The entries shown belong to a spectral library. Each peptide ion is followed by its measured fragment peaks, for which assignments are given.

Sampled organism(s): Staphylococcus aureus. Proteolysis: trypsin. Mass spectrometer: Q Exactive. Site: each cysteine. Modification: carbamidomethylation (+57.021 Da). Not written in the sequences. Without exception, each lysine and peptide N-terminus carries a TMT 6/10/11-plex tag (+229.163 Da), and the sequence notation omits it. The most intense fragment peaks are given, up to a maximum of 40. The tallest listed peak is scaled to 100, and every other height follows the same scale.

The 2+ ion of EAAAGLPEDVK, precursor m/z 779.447
110.071; 58 | 175.119; 13 |
230.170; 100 <intact tag> | 287.192; 14 |
359.212; 11 <b1> | 376.275; 31 <y1> |
400.275; 10 | 463.307; 15 |
475.344; 27 <y2> | 477.323; 11 |
501.287; 15 <b3> | 501.324; 12 |
517.282; 14 | 532.376; 69 |
534.242; 10 | 572.323; 11 <b4> |
629.344; 22 <b5> | 635.290; 9 |
679.382; 15 | 684.311; 11 |
714.329; 10 | 728.451; 13 |
742.429; 29 <b6> | 764.429; 10 |
764.758; 12 | 766.330; 15 |
770.388; 15 | 773.095; 12 |
773.759; 10 | 792.465; 10 |
816.466; 40 <y5> | 879.412; 13 |
898.520; 10 | 916.530; 19 |
1024.553; 10 | 1083.550; 15 <b9> |
1089.083; 17 | 1399.636; 12 |
1443.808; 17 | 1545.843; 23
Conf.: confident